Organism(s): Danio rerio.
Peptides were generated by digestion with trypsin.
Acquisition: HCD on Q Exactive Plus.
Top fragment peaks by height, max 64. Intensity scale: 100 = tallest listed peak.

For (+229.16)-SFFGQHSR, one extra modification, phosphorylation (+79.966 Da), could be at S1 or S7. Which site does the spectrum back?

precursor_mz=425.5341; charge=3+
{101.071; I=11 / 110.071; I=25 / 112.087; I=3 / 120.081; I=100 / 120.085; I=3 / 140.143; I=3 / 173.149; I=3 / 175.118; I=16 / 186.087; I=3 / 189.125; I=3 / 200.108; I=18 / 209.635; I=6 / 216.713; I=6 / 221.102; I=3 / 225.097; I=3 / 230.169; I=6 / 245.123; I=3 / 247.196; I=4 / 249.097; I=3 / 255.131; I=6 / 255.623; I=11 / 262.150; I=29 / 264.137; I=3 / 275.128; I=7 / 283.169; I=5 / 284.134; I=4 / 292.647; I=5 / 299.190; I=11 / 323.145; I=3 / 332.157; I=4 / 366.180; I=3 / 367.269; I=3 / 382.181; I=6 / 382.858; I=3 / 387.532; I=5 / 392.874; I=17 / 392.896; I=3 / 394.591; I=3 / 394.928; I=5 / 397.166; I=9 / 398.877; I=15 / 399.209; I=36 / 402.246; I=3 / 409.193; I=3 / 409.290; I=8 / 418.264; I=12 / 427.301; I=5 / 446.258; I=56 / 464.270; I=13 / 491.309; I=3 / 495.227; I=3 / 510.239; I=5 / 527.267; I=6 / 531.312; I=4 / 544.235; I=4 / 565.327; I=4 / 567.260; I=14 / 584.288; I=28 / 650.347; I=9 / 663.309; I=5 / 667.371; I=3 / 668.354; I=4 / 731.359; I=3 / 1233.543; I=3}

Modified at S1: (+229.16)-S(+79.97)FFGQHSR. The signal assigned to y2 at 262.150, y3 at 399.209 and y5 at 584.288 is compatible with S1 and not with S7.

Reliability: high
Matched peaks: 120.081 -> imm F | 446.258 -> b2-H3PO4 | 399.209 -> y3 | 262.150 -> y2 | 584.288 -> y5 | 110.071 -> imm H | 200.108 -> y3++ | 392.874 -> prec-H3PO4+++ | 175.118 -> y1 | 567.260 -> y5-NH3 | 101.071 -> imm Q | 255.623 -> y4-NH3++ | 650.347 -> b4-H3PO4 | 397.166 -> b1 | 382.181 -> y3-NH3 | 527.267 -> y4 | 255.131 -> y4-H2O++ | 230.169 -> whole tag | 663.309 -> a3 | 292.647 -> y5++ | 510.239 -> y4-NH3 | 544.235 -> b2 | 284.134 -> y5-NH3++ | 112.087 -> imm R-NH3 | 731.359 -> y6 | 225.097 -> internal-HS | 245.123 -> y2-NH3 | 264.137 -> y4++ | 186.087 -> internal-GQ | 323.145 -> internal-GQH | 366.180 -> y6++